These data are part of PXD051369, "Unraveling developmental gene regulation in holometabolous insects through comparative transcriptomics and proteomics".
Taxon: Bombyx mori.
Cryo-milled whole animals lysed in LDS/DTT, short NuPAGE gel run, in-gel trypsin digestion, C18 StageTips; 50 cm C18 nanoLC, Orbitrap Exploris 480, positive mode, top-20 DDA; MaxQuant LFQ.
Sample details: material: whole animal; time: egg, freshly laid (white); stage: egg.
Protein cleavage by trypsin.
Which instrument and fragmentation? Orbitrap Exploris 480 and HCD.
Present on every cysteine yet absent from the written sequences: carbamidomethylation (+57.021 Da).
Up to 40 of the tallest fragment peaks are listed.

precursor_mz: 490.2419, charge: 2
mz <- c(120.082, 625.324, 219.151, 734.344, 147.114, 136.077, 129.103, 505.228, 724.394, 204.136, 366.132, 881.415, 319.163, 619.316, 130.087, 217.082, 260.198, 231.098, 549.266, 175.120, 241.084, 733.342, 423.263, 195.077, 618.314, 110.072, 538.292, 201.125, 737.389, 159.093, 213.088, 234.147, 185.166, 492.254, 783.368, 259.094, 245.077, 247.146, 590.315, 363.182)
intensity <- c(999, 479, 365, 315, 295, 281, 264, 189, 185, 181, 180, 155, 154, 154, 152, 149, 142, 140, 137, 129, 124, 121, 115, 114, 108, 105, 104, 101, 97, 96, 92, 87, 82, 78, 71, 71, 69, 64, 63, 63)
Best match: VFDIGEDGK - almost certain, 99%
Modifications: none; Formula: C43H66N10O16; Calculated mass: 978.4658 Da; Precursor error: +3.5 ppm; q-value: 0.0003; Residues the ladder does not order: V1-F2, G5-E6
Fragment assignments:
m/z 147.114: y1
m/z 204.136: y2
m/z 319.163: y3
m/z 505.228: y5
m/z 618.314: y6
m/z 733.342: y7
m/z 247.146: b2
m/z 129.103: y1-18
m/z 130.087: y1-17
m/z 219.151: a2
m/z 120.082: immonium F